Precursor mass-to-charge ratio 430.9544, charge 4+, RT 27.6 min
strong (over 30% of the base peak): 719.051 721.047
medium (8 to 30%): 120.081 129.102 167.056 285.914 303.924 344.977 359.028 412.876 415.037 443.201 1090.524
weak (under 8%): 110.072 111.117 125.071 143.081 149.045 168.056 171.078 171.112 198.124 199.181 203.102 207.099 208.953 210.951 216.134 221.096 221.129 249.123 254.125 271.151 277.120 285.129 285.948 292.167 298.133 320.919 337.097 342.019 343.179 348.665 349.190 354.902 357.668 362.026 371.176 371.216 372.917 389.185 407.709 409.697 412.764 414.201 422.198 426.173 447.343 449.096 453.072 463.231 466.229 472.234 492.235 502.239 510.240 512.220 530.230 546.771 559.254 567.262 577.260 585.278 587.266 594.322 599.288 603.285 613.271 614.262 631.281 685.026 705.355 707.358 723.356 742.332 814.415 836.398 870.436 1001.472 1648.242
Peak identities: y2 +MA = 221.10, y3 +K = 349.19, y5 +SY = 599.29, y7 +SK = 814.42, y7²⁺ = 407.71, y8²⁺ +E = 472.23, y9 +F = 1090.52, b2 +NR = 271.15, b4 +GD = 443.20, b5 +S = 530.23, b6 +T = 631.28, y8-H2O²⁺ = 463.23, b2-NH3 = 254.13, b4-NH3 = 426.17, b5-H2O = 512.22, b6-H2O = 613.27, a5 = 502.24, a6 = 603.29, internal SKSY = 466.23, internal SYKM = 510.24, imm(F) = 120.08
Candidate peptides:
- NRGDSTFESKSYKMA (secure)
Elemental formula: C72H113N21O26S; Theoretical neutral mass: 1719.7886 Da; Cleavages seen: 9 of 14; Species: Homo sapiens

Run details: Material from Homo sapiens was analysed. Conditions of this sample: material: serum. Enzyme field: none; sample not digested. Data acquired on Q Exactive.